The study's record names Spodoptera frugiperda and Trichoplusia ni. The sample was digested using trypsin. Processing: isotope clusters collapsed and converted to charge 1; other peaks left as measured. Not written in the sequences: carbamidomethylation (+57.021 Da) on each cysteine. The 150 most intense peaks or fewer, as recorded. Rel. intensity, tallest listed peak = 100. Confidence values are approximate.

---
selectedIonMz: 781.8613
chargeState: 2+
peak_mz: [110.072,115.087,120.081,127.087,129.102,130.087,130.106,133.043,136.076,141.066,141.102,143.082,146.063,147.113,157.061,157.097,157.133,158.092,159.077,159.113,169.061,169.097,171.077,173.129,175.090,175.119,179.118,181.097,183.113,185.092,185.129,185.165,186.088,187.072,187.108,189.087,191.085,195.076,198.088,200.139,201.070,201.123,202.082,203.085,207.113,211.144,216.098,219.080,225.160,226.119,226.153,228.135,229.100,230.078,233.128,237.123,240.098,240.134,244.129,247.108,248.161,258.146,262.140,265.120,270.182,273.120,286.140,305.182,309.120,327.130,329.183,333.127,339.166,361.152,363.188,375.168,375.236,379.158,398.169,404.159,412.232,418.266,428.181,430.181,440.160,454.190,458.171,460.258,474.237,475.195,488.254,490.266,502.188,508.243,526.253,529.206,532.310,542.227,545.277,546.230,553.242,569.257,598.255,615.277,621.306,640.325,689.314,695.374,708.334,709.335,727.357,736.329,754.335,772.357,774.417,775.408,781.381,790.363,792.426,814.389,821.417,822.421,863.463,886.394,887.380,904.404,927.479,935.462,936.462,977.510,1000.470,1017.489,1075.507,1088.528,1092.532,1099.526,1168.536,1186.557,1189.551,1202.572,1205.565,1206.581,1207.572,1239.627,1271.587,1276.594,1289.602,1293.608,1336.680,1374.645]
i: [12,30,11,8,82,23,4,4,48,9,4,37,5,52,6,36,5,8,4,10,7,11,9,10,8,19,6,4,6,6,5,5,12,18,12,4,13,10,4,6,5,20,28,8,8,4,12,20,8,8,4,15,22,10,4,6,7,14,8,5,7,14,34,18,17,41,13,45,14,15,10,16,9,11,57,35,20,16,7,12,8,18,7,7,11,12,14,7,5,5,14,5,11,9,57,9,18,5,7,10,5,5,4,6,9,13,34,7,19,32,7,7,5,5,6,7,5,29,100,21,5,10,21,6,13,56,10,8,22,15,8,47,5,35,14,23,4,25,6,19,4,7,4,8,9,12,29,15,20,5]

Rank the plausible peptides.
1. AAMSNALNTYYTDK, 99%

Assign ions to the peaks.
129.102	y1-H2O
363.188	y3
526.253	y4
904.404	y7
147.113	y1
136.076	immonium Y
1017.489	y8
273.120	internal-SNA
143.082	b2
1088.528	y9
689.314	y5
262.140	y2
115.087	a2
1289.602	y11
790.363	y6
130.087	y1-NH3
1202.572	y10
458.171	b5-NH3
887.380	y7-NH3
404.159	internal-AMSN
361.152	b4
329.183	internal-LNT
546.230	b6
508.243	y4-H2O
1271.587	y11-H2O
529.206	b6-NH3
1000.470	y8-NH3
244.129	y2-H2O
428.181	internal-TYY
886.394	y7-H2O
475.195	b5
772.357	y6-H2O
542.227	internal-NTYY
130.106	y1-H2O 13C

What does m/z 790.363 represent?
The m/z 790.363 peak is y6, meaning the last 6 residues (TYYTDK), charge 1+.

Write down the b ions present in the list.
b2, b4, b5 and b6.